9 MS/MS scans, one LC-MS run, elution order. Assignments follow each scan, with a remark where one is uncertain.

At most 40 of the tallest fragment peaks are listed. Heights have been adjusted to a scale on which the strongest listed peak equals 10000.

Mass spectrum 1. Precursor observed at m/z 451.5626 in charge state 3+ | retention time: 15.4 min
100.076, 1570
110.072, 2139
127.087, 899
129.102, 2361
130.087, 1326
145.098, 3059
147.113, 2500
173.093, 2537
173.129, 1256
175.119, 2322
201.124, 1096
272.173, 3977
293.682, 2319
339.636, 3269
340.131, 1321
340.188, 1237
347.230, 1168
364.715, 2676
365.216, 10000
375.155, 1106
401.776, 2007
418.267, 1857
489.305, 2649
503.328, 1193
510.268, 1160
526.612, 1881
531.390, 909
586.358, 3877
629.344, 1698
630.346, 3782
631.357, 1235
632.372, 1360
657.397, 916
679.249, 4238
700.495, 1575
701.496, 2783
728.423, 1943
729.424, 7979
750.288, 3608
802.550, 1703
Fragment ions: 147.11: y(1) | 347.23: y(3) | 418.27: y(4) | 489.31: y(5) | 586.36: y(6) | 293.68: y(6)^2+ | 657.40: y(7) | 129.10: y(1)-H2O | 130.09: y(1)-NH3 | 201.12: y(4)-NH3^2+ | 679.25: b(5)-NH3 | 339.64: b(5)-H2O^2+ | 340.13: b(5)-NH3^2+ | 750.29: b(6)-NH3 | 375.16: b(6)-H2O^2+ | 110.07: Imm-H
Peptide candidates:
1) QWEHDAPAASLK, confident
Modifications: none
Elemental formula: C60H89N17O19
Theoretical neutral mass: 1351.6521 Da
Bonds covered: 6 of 11
Protein: Leucine-binding protein domain-containing protein (DVU_0810, Q72DW9)
Protein's organism: Nitratidesulfovibrio vulgaris
Measured neutral mass: 1351.666 Da

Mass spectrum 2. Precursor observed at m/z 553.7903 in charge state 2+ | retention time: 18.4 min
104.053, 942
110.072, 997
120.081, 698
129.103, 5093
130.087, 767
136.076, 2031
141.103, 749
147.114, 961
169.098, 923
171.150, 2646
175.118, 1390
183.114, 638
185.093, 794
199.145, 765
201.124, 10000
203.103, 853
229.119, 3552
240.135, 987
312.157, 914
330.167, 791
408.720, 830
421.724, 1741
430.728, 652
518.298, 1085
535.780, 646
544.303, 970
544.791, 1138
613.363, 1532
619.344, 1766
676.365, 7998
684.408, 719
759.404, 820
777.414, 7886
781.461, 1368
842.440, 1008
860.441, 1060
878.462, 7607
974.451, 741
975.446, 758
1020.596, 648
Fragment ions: 175.12: y(1) | 518.30: y(4) | 619.34: y(5) | 676.37: y(6) | 777.41: y(7) | 878.46: y(8) | 229.12: b(2) | 330.17: b(3) | 759.40: y(7)-H2O | 430.73: y(8)-H2O^2+ | 312.16: b(3)-H2O | 201.12: a(2) | 185.09: internal TT-H2O | 203.10: internal TT
Peptide candidates:
1) DLTTGTETLR, confident
Modifications: none
Elemental formula: C45H79N13O19
Theoretical neutral mass: 1105.5615 Da
Bonds covered: 6 of 9
Protein: HDIG domain protein (DVU_1882, Q72AV8)
Protein's organism: Nitratidesulfovibrio vulgaris
Measured neutral mass: 1105.566 Da

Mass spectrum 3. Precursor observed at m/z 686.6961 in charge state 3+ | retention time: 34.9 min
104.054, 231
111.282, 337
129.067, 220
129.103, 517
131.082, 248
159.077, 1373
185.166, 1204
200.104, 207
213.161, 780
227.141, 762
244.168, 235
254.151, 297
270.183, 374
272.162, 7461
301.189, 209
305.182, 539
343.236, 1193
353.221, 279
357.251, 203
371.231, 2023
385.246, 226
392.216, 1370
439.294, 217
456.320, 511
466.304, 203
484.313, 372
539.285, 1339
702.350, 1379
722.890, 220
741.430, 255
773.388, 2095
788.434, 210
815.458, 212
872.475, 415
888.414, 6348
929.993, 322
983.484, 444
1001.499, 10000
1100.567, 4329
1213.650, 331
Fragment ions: 788.43: y(7) | 741.43: y(13)^2+ | 872.48: y(15)^2+ | 929.99: y(16)^2+ | 129.07: b(2) | 200.10: b(3)
Peptide candidates:
1) AGADDFLRLPVDQAELTAR, probable
Modifications: none
Elemental formula: C89H144N26O30
Theoretical neutral mass: 2057.0542 Da
Bonds covered: 5 of 18
Protein: Response regulator (DVU_1451, Q72C33)
Protein's organism: Nitratidesulfovibrio vulgaris
Measured neutral mass: 2057.066 Da
Likely co-fragmented peptide: TGLVLDAYFSGTK/2 at m/z 686.37, with 159.08: b(2) | 272.16: b(3) | 305.18: y(3) | 371.23: b(4) | 392.22: y(4) | 484.31: b(5) | 539.29: y(5) | 702.35: y(6) | 773.39: y(7) | 888.41: y(8) | 1001.50: y(9) | 1100.57: y(10) | 1213.65: y(11)

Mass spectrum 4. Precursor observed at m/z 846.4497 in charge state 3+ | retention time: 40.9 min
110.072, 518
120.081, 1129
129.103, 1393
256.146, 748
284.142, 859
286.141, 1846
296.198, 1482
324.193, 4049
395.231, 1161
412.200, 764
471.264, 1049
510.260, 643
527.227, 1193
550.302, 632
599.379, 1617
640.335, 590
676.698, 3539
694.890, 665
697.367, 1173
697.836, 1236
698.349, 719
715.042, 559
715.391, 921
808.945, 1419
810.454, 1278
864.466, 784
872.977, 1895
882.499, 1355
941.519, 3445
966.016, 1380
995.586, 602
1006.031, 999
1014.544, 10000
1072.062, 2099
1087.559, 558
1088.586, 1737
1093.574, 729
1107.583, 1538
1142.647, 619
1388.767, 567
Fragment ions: 941.52: y(9) | 471.26: y(9)^2+ | 1088.59: y(10) | 1388.77: y(13) | 694.89: y(13)^2+ | 808.95: y(15)^2+ | 872.98: y(16)^2+ | 966.02: y(17)^2+ | 1014.54: y(18)^2+ | 1072.06: y(19)^2+ | 1107.58: y(20)^2+ | 324.19: b(3) | 395.23: b(4) | 510.26: b(5) | 129.10: y(1)-H2O | 864.47: y(16)-NH3^2+ | 1006.03: y(18)-NH3^2+ | 296.20: a(3) | 256.15: internal PW-CO | 284.14: internal PW | 286.14: internal VAD | 412.20: internal PWQ | 527.23: internal DPWQ | 120.08: Imm-F
Peptide candidates:
1) [Gln->pyro-Glu]-QLVADPWQDITAKFPEGLRGQGK, probable
Modifications: cyclisation to pyroglutamate on the N-terminus
Elemental formula: C115H177N31O34
Theoretical neutral mass: 2536.3074 Da
Bonds covered: 9 of 22
Protein: Small ribosomal subunit protein bS1 (rpsA, Q726F8)
Protein's organism: Nitratidesulfovibrio vulgaris
Measured neutral mass: 2536.327 Da

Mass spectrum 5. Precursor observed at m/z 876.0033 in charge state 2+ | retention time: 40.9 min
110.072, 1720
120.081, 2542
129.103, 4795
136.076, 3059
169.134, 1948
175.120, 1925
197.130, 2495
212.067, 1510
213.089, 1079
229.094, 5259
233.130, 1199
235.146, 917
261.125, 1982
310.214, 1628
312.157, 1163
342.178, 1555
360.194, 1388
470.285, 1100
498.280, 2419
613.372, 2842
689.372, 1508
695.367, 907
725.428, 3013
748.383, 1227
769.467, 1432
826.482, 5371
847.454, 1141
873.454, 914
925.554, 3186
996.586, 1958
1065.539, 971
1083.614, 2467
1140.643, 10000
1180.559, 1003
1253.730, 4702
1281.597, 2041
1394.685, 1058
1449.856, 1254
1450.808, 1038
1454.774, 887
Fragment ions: 175.12: y(1) | 613.37: y(5) | 769.47: y(7) | 826.48: y(8) | 925.55: y(9) | 996.59: y(10) | 1083.61: y(11) | 1140.64: y(12) | 1253.73: y(13) | 1449.86: y(15) | 725.43: y(15)^2+ | 498.28: b(5) | 470.29: a(5) | 169.13: internal PV-CO | 197.13: internal PV | 310.21: internal LPV
Peptide candidates:
1) MGLPVIGSAVGGVPELVR, confident
Modifications: none
Elemental formula: C78H135N21O22S
Theoretical neutral mass: 1749.9811 Da
Bonds covered: 10 of 17
Protein: Glycosyl transferase, group 1 family protein (DVU_1060, Q72D69)
Protein's organism: Nitratidesulfovibrio vulgaris
Measured neutral mass: 1749.992 Da

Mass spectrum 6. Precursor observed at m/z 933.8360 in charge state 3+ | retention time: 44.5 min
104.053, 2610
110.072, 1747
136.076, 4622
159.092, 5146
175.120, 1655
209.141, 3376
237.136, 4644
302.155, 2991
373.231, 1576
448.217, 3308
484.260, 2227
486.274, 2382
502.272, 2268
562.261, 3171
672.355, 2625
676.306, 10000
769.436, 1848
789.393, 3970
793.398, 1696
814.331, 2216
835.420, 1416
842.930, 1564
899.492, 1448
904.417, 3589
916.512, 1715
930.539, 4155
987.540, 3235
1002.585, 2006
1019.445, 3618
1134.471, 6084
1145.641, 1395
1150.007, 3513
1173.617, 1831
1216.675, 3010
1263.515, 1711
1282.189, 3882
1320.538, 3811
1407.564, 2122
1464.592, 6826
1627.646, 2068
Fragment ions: 175.12: y(1) | 1145.64: y(21)^2+ | 1282.19: y(23)^2+ | 237.14: b(2) | 793.40: b(14)^2+ | 842.93: b(15)^2+ | 209.14: a(2) | 110.07: Imm-H | 159.09: Imm-W
Peptide candidates:
1) HVWSPVKLEGHAEDVLSTLADLVQR, possible
Measured neutral mass: 2798.486 Da

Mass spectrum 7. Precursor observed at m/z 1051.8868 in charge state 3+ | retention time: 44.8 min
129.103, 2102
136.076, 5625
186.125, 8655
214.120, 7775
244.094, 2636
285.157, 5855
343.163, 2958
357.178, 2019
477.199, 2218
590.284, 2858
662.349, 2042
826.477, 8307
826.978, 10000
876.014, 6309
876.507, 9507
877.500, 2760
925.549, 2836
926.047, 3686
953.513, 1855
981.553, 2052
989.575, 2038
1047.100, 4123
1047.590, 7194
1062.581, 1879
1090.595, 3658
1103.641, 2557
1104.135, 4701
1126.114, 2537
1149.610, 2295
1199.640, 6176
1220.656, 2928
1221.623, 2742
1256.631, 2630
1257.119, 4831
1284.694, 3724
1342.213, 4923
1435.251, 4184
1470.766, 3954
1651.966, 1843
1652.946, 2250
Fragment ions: 662.35: y(5) | 1062.58: y(9) | 1149.61: y(10) | 1220.66: y(11) | 1090.60: y(21)^2+ | 1126.11: y(22)^2+ | 1199.64: y(23)^2+ | 1284.69: y(25)^2+ | 1342.21: y(26)^2+ | 1435.25: y(27)^2+ | 1470.77: y(28)^2+ | 214.12: b(2) | 285.16: b(3) | 129.10: y(1)-H2O | 186.13: a(2) | 136.08: Imm-Y
Peptide candidates:
1) NVAWDGIFAGLAAGKYDAIASSVTITEERK, probable
Modifications: none
Elemental formula: C141H221N37O45
Theoretical neutral mass: 3152.6142 Da
Bonds covered: 11 of 29
Protein: Amino acid ABC transporter, periplasmic amino acid-binding protein (DVU_1238, Q72CP5)
Protein's organism: Nitratidesulfovibrio vulgaris
Measured neutral mass: 3152.639 Da

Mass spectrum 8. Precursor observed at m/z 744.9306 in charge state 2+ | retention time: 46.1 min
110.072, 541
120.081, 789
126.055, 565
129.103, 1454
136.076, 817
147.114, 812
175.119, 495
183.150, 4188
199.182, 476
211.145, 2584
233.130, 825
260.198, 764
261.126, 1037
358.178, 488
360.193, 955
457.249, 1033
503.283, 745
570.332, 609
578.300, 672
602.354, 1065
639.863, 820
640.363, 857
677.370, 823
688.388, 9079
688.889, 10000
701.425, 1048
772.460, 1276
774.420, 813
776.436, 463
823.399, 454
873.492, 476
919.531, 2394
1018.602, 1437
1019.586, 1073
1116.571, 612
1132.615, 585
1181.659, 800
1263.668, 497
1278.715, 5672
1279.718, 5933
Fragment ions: 147.11: y(1) | 260.20: y(2) | 503.28: y(4) | 602.35: y(5) | 701.43: y(6) | 772.46: y(7) | 919.53: y(8) | 1018.60: y(9) | 1181.66: y(10) | 1278.72: y(11) | 639.86: y(11)^2+ | 688.39: y(12)^2+ | 211.15: b(2) | 570.33: b(5) | 129.10: y(1)-H2O | 183.15: a(2) | 233.13: internal PY-CO | 261.13: internal PY | 358.18: internal PPY | 360.19: internal PYV | 457.25: internal PPYV | 578.30: internal PYVFA | 677.37: internal PYVFAV | 120.08: Imm-F | 136.08: Imm-Y | 640.36: y(11)^2+ iso1 | 688.89: y(12)^2+ iso1 | 1279.72: y(11) iso1
Peptide candidates:
1) LPPYVFAVVNELK, confident
Modifications: none
Elemental formula: C73H113N15O18
Theoretical neutral mass: 1487.8388 Da
Bonds covered: 11 of 12
Protein: Aminotransferase (DVU_0891, Q72DN8)
Protein's organism: Nitratidesulfovibrio vulgaris
Measured neutral mass: 1487.847 Da

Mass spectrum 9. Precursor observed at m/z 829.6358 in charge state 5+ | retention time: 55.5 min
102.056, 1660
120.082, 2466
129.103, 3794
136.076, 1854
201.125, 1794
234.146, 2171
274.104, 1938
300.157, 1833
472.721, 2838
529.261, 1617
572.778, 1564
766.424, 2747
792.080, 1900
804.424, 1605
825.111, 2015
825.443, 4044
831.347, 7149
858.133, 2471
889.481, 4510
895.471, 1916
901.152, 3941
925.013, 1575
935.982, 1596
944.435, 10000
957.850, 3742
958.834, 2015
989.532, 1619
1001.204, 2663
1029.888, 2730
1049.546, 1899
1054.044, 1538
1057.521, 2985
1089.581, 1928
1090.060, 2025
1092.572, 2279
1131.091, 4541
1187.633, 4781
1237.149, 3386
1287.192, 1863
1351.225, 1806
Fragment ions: 234.15: y(2) | 766.42: y(13)^2+ | 935.98: y(16)^2+ | 1049.55: y(18)^2+ | 1131.09: y(19)^2+ | 1187.63: y(20)^2+ | 792.08: y(20)^3+ | 1237.15: y(21)^2+ | 825.11: y(21)^3+ | 858.13: y(22)^3+ | 1351.23: y(23)^2+ | 901.15: y(23)^3+ | 957.85: y(25)^3+ | 1029.89: y(27)^3+ | 831.35: b(8) | 944.44: b(9) | 472.72: b(9)^2+ | 1057.52: b(10) | 529.26: b(10)^2+ | 572.78: b(11)^2+ | 804.42: b(22)^3+ | 129.10: y(1)-H2O | 201.13: internal LS | 274.10: internal SEG | 300.16: internal EGL | 102.06: Imm-E | 120.08: Imm-F | 136.08: Imm-Y | 825.44: y(21)^3+ iso1
Peptide candidates:
1) M[Oxidation]AHAFAEGLLSEGIEVVIYNLHSDERSEIVKDILDSK, probable
Modifications: oxidation on M1
Elemental formula: C182H291N47O61S
Theoretical neutral mass: 4143.0834 Da
Bonds covered: 15 of 36
Measured neutral mass: 4143.143 Da

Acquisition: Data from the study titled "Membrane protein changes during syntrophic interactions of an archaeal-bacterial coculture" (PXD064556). Species listed for the study: Nitratidesulfovibrio vulgaris str. Hildenborough and Methanococcus maripaludis S2. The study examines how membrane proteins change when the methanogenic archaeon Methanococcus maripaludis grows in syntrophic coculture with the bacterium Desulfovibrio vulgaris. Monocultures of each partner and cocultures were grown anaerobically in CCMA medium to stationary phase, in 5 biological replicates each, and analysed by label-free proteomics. Conditions of this sample: material: whole cells; medium: CCMA medium, anaerobic, 37 °C; time: stationary phase. Digestion was done with trypsin. The mass spectrometer used was Orbitrap Exploris 480, with HCD as the fragmentation method.